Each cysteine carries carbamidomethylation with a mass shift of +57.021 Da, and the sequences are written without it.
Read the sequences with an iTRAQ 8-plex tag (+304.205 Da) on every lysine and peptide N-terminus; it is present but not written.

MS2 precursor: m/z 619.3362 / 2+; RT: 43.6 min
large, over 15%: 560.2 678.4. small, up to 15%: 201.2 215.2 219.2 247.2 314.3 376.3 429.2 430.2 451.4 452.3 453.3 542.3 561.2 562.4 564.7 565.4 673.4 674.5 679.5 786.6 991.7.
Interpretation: M[Oxidation]LIPSEDL, probability 0.99
Modifications: oxidation on M1
Elemental formula: C47[13C]7H92N11[15N]O18S
Backbone bonds with an ion: 5 of 7
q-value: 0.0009
Order not fixed by the main ion series: P4-S5, D7-L8
Fragment assignments:
247.2: y_2
376.3: y_3
560.2: y_5
673.4: y_6
452.3: b_1
565.4: b_2
678.4: b_3
991.7: b_6
542.3: y_5-H2O
453.3: b_1 isotope
561.2: y_5 isotope
674.5: y_6 isotope
679.5: b_3 isotope

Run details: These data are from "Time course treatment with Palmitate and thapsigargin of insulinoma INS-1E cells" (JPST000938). Sample origin: Rattus rattus. The sample: material: INS-1E insulinoma cells; strain: INS-1E. The peptides result from digestion with trypsin. Measured on LTQ Orbitrap Velos (CID). The fragment scans are low resolution (about ±0.5 m/z).